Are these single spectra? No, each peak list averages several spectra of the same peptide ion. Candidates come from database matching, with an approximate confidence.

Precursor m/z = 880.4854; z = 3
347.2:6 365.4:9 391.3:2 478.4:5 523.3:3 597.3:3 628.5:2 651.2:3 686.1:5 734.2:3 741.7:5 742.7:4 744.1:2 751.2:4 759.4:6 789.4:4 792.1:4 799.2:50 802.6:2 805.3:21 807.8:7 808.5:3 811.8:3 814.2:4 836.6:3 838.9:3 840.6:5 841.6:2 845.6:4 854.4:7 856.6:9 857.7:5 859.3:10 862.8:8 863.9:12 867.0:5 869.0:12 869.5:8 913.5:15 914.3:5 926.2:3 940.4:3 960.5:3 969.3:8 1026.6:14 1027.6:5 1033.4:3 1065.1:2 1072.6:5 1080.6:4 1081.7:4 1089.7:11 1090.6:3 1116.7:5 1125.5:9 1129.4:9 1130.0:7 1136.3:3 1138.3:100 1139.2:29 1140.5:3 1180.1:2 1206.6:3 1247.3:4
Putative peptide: NLHPLQSGIGNIANAIIGGLAHSPFK (99%)
Mods: none; Calculated mass: 2638.4344 Da; Matched intensity: 45%; Bond coverage: 10 of 25; Source protein: Acetyl-CoA hydrolase (ach1, Q9UUJ9); Protein positions: 269-294; Protein's organism: Schizosaccharomyces pombe; Stretches of unproven order: N1-H3, L5-Q6, S7-I9, G10-I16, G19-H22, P24-F25
Peaks accounted for: [(391.3, "y3+"), (478.4, "y4+"), (856.6, "y8+"), (913.5, "y9+"), (1026.6, "y10+"), (840.6, "y17++"), (969.3, "y20++"), (1089.7, "y22++"), (1138.3, "y23++"), (365.4, "b3+"), (960.5, "b9+"), (863.9, "b17++"), (1125.5, "b23++"), (1247.3, "b25++"), (597.3, "y5-H2O+"), (1129.4, "y23-H2O++"), (347.2, "b3-H2O+"), (857.7, "y8+ isotope"), (1027.6, "y10+ isotope")]

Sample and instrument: In terms of species, the sample is from Schizosaccharomyces pombe. The fragments were produced by CID. Fragment tolerance: 0.5 m/z.